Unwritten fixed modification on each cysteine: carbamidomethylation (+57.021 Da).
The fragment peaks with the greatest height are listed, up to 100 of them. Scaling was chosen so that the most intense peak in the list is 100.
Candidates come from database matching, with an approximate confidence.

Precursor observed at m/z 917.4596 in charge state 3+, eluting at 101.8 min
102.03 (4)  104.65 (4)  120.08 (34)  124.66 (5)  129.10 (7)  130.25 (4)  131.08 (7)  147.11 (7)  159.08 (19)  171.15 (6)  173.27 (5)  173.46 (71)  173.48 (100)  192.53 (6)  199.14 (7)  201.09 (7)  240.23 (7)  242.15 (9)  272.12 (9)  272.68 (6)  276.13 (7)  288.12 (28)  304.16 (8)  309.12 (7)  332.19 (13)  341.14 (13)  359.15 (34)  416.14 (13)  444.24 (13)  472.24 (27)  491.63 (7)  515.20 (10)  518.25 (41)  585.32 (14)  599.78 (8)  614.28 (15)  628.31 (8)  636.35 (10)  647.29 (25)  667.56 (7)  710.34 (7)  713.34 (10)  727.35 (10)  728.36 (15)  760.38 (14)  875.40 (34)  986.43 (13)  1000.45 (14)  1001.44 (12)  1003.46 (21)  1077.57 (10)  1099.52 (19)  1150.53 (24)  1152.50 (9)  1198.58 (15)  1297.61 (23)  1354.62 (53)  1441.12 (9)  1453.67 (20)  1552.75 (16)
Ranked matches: {"SAEALLDANDVVVVGFFQDLEGENAK": "99%"}
PTMs: none
Elemental formula: C121H188N30O43
Theoretical neutral mass: 2749.3447 Da
Explained intensity: 60%
Bonds covered: 18 of 25
Protein match: Protein disulfide-isomerase (H4Q32_005533, A0ABQ8N100)
Position in protein: 185-210
Precursor neutral mass: 2749.357 Da
Order taken from the database: S1-A2, D7-D10, G15-F16, G22-E23, N24-A25
Matched peaks: y12 1354.62, y5 518.25, y8 875.40, F immonium 120.08, b4 359.15, b3 288.12, b5 472.24, y6 647.29, y10 1150.53, y9 1003.46, y13 1453.67, b11 1099.52, b2 159.08, y14 1552.75, b12 1198.58, b6 585.32, b10 1000.45, y7 760.38, a5 444.24, b4-H2O 341.14, y9-NH3 986.43, y3 332.19, internal DAND 416.14, y13++ 727.35, internal AEA 272.12, internal VGF 304.16, internal VV 199.14, y1-H2O 129.10, internal FQ 276.13, internal AE 201.09, a2 131.08, y1 147.11, internal VV-CO 171.15

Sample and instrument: Species of origin: Labeo rohita. Sample details: material: intestine tissue; treatment: vehicle (PBS injection); time: 48 hours post infection. Enzyme used for proteolysis: trypsin. Instrument used: Orbitrap Fusion. Fragmentation used: HCD.